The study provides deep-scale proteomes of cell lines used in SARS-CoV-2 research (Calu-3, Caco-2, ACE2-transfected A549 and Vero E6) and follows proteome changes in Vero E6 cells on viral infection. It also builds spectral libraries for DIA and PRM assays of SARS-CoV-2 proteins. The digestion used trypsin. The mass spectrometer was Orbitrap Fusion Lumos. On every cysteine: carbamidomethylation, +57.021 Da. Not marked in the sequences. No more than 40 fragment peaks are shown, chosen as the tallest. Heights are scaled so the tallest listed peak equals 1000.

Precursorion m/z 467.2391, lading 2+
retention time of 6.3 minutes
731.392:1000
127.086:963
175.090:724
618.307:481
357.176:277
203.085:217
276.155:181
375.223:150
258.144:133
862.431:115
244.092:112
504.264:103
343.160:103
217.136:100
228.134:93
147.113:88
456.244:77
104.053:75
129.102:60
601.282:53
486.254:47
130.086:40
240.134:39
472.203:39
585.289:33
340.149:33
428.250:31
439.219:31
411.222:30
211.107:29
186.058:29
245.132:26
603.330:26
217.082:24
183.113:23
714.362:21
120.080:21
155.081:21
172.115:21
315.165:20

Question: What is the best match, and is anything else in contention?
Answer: AMLNEVEK
Match confidence: almost certain, 99%

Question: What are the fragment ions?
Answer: 731.392 [y6], 175.090 [a2], 618.307 [y5], 357.176 [int LNE], 203.085 [b2], 276.155 [y2], 375.223 [y3], 258.144 [y2-H2O], 862.431 [y7], 244.092 [int NE], 504.264 [y4], 343.160 [int NEV], 217.136 [int ML-CO], 228.134 [int LN], 147.113 [y1], 456.244 [int LNEV], 104.053 [imm. M], 129.102 [y1-H2O], 601.282 [y5-NH3], 486.254 [y4-H2O], 130.086 [y1-NH3], 472.203 [int NEVE], 245.132 [int ML], 714.362 [y6-NH3]

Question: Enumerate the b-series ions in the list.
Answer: b2.

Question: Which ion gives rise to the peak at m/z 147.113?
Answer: Ion: y1. m/z: 147.113. Corresponds to the last residue (K), charge 1+.

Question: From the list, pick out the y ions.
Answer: y1, y2, y3, y4, y5, y6 and y7.